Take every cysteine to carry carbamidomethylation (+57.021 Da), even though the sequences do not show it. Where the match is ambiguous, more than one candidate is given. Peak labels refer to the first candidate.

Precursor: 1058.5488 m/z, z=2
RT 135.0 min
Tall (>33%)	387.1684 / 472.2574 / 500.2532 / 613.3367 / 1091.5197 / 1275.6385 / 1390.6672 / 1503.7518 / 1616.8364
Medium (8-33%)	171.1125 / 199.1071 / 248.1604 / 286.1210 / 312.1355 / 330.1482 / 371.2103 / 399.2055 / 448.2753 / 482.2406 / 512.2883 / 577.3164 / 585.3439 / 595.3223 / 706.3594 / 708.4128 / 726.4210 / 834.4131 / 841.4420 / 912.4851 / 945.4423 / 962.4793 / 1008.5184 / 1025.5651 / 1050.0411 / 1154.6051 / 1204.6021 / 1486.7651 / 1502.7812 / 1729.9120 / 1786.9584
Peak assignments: y2 +TK = 248.1604 | y4 +SI = 448.2753 | y5 +E = 577.3164 | y6 +E = 706.3594 | y7 +Q = 834.4131 | y8 +Q = 962.4793 | y9 +E = 1091.5197 | y10 +L = 1204.6021 | y11 +A = 1275.6385 | y12 +D = 1390.6672 | y13 +L = 1503.7518 | y14 +I = 1616.8364 | y15 +I = 1729.9120 | b2 +TP = 199.1071 | b3 +M = 330.1482 | b4 +G = 387.1684 | b5 +I = 500.2532 | b6 +I = 613.3367 | b7 +L = 726.4210 | b8 +D = 841.4420 | b9 +A = 912.4851 | b10 +L = 1025.5651 | b11 +E = 1154.6051 | y8-NH3 = 945.4423 | b3-H2O = 312.1355 | b5-H2O = 482.2406 | b6-H2O = 595.3223 | b7-H2O = 708.4128 | a2 = 171.1125 | a5 = 472.2574 | a6 = 585.3439 | int PMG = 286.1210 | int PMGI = 399.2055 | int PMGII = 512.2883
Proposed peptide: TPMGIILDALEQQEESITK (0.90)
Mods: none
Molecular formula: C91H154N22O33S
Calculated monoisotopic mass: 2115.0769 Da
Mass error: +2.9 ppm
Explained intensity: 92%
Backbone bonds with an ion: 15 of 18
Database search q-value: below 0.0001
Measured neutral mass: 2115.083 Da

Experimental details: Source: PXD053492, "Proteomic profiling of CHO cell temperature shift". In terms of species, the sample is from Cricetulus griseus. Sample conditions: strain: CHO-K1 (monoclonal antibody producing); material: cells; medium: SFM-II; treatment: temperature shift to 31 °C. The proteins underwent trypsin digestion. Note that the data were acquired on Orbitrap Eclipse with HCD fragmentation.